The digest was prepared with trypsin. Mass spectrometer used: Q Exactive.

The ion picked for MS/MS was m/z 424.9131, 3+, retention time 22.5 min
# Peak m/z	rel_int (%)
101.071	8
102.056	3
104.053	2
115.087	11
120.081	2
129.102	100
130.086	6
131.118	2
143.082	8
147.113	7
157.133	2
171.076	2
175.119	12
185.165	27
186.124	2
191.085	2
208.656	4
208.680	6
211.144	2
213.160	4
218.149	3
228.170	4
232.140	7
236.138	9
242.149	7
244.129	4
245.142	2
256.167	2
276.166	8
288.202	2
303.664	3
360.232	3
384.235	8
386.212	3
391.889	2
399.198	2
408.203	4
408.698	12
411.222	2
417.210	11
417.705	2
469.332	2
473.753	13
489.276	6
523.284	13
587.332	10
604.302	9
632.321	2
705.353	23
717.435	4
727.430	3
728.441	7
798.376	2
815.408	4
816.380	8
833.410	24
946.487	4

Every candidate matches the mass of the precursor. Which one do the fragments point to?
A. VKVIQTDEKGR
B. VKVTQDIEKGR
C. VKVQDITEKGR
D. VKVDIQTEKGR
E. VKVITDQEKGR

A, VKVIQTDEKGR.

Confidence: 99%
Fragment annotation:
ion	m/z
y1+	175.119
y2+	232.140
y3+	360.232
y4+	489.276
y4++	245.142
y5+	604.302
y6+	705.353
y7+	833.410
y7++	417.210
y8+	946.487
y8++	473.753
y9++	523.284
y10++	587.332
y10+++	391.889
b2+	228.170
y4-H2O++	236.138
y7-H2O+	815.408
y7-NH3+	816.380
y7-H2O++	408.203
y7-NH3++	408.698
b2-NH3+	211.144
internal-VI-CO	185.165
internal-KG	186.124
internal-VI	213.160
internal-IQ	242.149
imm(Q)	101.071
imm(E)	102.056